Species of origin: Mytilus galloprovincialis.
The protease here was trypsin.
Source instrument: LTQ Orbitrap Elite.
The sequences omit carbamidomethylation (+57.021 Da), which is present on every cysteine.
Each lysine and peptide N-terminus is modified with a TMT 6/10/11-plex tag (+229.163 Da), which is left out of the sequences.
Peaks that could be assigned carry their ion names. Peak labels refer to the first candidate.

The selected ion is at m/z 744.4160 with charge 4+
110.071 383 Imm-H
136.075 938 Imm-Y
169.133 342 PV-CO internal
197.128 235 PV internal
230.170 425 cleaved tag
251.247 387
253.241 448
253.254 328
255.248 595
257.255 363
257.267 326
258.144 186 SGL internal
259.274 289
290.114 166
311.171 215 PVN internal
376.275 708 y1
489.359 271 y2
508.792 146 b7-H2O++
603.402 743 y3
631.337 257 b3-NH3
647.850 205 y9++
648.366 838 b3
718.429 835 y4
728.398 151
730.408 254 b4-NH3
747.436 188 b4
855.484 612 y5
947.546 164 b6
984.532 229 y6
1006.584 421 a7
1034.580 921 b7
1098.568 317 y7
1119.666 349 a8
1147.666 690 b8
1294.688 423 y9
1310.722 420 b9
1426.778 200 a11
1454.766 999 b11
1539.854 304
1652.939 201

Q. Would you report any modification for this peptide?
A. No, nothing to report.

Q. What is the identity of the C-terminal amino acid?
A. K (lysine).

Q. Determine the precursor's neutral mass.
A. 2973.635 Da = 4 × (m/z − 1.00728).

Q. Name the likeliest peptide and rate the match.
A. RFDVLSSLYSGLLPVNEHDNIK
Reliability: near certain, 99%